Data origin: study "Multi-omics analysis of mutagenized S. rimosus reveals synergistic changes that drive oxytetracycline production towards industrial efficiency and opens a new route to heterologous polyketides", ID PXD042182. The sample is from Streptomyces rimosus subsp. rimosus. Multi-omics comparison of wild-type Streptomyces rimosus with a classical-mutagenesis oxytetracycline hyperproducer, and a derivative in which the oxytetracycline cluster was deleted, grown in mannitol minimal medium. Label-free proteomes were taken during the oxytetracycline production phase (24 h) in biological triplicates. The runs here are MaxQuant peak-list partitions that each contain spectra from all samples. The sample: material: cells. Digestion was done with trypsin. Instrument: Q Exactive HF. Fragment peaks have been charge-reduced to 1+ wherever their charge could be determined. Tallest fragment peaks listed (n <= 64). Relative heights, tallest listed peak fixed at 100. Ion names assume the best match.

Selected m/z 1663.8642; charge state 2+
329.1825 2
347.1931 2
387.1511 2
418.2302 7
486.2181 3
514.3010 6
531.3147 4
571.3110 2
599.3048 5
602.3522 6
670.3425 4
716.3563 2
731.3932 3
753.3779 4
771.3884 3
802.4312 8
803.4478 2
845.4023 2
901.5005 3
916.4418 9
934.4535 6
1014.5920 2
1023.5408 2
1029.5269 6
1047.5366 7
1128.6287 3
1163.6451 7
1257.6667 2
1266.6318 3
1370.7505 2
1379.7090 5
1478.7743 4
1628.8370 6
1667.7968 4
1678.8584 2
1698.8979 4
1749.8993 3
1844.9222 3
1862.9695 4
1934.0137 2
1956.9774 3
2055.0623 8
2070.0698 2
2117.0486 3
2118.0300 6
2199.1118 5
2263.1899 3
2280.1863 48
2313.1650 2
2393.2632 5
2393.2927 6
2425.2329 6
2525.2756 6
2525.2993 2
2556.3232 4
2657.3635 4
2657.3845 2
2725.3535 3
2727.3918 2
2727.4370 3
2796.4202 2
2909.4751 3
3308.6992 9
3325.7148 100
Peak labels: 347.1931 (y3), 418.2302 (y4), 531.3147 (y5), 602.3522 (y6), 731.3932 (y7), 802.4312 (y8), 901.5005 (y9), 1014.5920 (y10), 1128.6287 (y11), 1257.6667 (y12), 1370.7505 (y13), 1628.8370 (y15), 1844.9222 (y17), 2055.0623 (y19), 2280.1863 (y21), 2393.2927 (y22), 2556.3232 (y23), 2657.3845 (y24), 387.1511 (b4), 486.2181 (b5), 599.3048 (b6), 670.3425 (b7), 771.3884 (b8), 934.4535 (b9), 1047.5366 (b10), 1698.8979 (b16), 1956.9774 (b18), 2070.0698 (b19), 2199.1118 (b20), 2313.1650 (b21), 2525.2993 (b23), 2796.4202 (b26), 329.1825 (y3-H2O), 2263.1899 (y21-NH3), 753.3779 (b8-H2O), 916.4418 (b9-H2O), 1029.5269 (b10-H2O), 571.3110 (a6)
Suggested sequence: AEGEVLATYLPKPLTDEELENLVAEAIAEAK - high
PTMs: none | Error: -1.3 ppm | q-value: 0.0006 | Protein match: Yqey-like protein (SRIMR7_17855, A0ABY3Z136) | Protein's organism: Streptomyces rimosus | Order not shown by the fragments: A1-E4, P11-K12, P13-L14, T15-D16, E29-K31